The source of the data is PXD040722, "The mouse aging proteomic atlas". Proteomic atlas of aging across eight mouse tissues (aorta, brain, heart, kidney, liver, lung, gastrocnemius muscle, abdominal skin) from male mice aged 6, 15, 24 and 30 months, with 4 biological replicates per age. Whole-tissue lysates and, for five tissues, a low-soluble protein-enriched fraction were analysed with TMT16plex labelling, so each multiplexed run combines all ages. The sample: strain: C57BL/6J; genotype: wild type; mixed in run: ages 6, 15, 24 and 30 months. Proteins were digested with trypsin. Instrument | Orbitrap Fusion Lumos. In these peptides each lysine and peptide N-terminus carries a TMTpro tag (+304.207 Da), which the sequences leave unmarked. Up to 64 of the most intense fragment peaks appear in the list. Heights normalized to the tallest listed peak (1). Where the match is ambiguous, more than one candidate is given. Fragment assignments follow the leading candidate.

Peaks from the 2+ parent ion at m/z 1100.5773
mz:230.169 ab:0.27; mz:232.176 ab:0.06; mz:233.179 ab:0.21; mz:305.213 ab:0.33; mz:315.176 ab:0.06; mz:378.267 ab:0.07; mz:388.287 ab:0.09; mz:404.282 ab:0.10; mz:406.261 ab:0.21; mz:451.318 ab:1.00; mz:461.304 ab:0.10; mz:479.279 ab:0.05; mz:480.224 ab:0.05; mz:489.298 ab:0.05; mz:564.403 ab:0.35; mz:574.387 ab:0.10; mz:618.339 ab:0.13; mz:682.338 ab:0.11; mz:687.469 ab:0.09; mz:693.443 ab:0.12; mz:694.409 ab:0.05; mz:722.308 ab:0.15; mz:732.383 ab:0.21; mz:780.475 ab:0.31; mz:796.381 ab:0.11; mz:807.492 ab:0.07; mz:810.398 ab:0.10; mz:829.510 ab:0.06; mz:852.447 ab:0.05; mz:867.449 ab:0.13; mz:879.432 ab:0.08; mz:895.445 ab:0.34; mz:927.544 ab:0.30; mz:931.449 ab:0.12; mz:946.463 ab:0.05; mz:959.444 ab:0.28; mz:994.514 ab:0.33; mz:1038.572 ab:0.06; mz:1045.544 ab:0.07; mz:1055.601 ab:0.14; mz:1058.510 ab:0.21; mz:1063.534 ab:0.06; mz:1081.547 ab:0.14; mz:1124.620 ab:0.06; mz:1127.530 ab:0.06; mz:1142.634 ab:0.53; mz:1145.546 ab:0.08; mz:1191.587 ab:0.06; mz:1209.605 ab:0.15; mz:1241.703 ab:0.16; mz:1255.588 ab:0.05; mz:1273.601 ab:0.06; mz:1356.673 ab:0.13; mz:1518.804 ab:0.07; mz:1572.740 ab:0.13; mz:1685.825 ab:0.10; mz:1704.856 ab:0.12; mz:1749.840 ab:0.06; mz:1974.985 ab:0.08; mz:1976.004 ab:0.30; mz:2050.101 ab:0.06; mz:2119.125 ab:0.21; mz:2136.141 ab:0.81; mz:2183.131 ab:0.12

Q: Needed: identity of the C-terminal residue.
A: K, lysine.

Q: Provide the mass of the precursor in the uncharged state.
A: Mass (neutral) 2199.140 Da, computed as (m/z − 1.00728) × 2.

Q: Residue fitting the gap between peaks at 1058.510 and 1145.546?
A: The distance between the peaks is 87.036, which fits the residue mass of serine (S), 87.032.

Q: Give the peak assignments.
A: 451.318 y1; 564.403 y2; 693.443 y3; 780.475 y4; 927.544 y5; 1055.601 y6; 1142.634 y7; 1241.703 y8; 1518.804 y10; 406.261 b1; 682.338 b3; 796.381 b4; 959.444 b5; 1058.510 b6; 1145.546 b7; 1273.601 b8; 1749.840 b12; 1038.572 y6-NH3; 1124.620 y7-H2O; 489.298 b2-CH4SO; 618.339 b3-CH4SO; 732.383 b4-CH4SO; 895.445 b5-CH4SO; 994.514 b6-CH4SO; 1081.547 b7-CH4SO; 1127.530 b7-H2O; 1209.605 b8-CH4SO; 1255.588 b8-H2O; 1356.673 b9-CH4SO; 1572.740 b11-CH4SO; 1685.825 b12-CH4SO; 378.267 a1; 931.449 a5; 305.213 intact tag

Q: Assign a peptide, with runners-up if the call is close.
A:
1) TM[Oxidation]ENYVSQFSEIK - 99%

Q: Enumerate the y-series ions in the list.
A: y1, y2, y3, y4, y5, y6, y7, y8 and y10.